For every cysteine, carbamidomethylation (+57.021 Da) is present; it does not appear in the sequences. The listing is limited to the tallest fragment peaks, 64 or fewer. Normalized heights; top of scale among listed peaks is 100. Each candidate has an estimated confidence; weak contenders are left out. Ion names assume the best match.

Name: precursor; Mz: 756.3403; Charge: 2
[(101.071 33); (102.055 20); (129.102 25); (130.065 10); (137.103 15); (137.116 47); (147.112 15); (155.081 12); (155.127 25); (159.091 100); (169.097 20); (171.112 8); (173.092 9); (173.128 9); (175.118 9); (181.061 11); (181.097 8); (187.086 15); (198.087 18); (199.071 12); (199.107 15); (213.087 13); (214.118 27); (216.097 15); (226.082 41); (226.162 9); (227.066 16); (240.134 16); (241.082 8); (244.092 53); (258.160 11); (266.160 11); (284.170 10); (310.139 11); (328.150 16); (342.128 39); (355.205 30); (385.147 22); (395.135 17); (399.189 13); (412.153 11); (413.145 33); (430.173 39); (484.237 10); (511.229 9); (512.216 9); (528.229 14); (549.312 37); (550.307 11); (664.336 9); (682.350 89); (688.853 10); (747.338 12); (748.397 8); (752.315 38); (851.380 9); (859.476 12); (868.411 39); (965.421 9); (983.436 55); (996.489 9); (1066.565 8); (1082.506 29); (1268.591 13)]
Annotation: 155.127 [y1 +K(+8.01)] | 284.170 [y2 +E] | 355.205 [y3 +A] | 682.350 [y6 +PTE] | 868.411 [y8 +GE] | 983.436 [y9 +D] | 1082.506 [y10 +V] | 1268.591 [y11 +W] | 244.092 [b2 +QD] | 430.173 [b3 +W] | 137.116 [y1-H2O] | 266.160 [y2-H2O] | 664.336 [y6-H2O] | 851.380 [y8-NH3] | 965.421 [y9-H2O] | 226.082 [b2-H2O] | 227.066 [b2-NH3] | 413.145 [b3-NH3] | 511.229 [b4-H2O] | 512.216 [b4-NH3] | 101.071 [a1] | 216.097 [a2] | 747.338 [precursor-H2O(2+)] | 171.112 [internal PT-CO] | 181.097 [internal PT-H2O] | 199.107 [internal PT] | 310.139 [internal EPT-H2O] | 328.150 [internal EPT] | 399.189 [internal PTEA] | 528.229 [internal PTEAE] | 102.055 [imm. E] | 159.091 [imm. W]
Candidate: QDWVDGEPTEAEK(+8.01)
Posterior probability: 99%
PTMs: a heavy SILAC label on K13; Chemical formula: C58[13C]6H94N14[15N]2O26; Calculated monoisotopic mass: 1510.6667 Da; Intensity explained: 63%; From protein: DNA-dependent protein kinase catalytic subunit (PRKDC, P78527); Location: 2979-2991; Organism: Homo sapiens; Order not shown by the fragments: Q1-D2, G6-E7, P8-E10

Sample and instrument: Biological source: Homo sapiens. Sample details: strain: HEK293T; material: nuclear extract pull-down; extract: mononucleosome pull-down, in-gel digest; bait: H2AK119ub1 mononucleosome and unmodified H2A mononucleosome mixed. Digestion enzyme: trypsin. These are HCD spectra acquired on Q Exactive.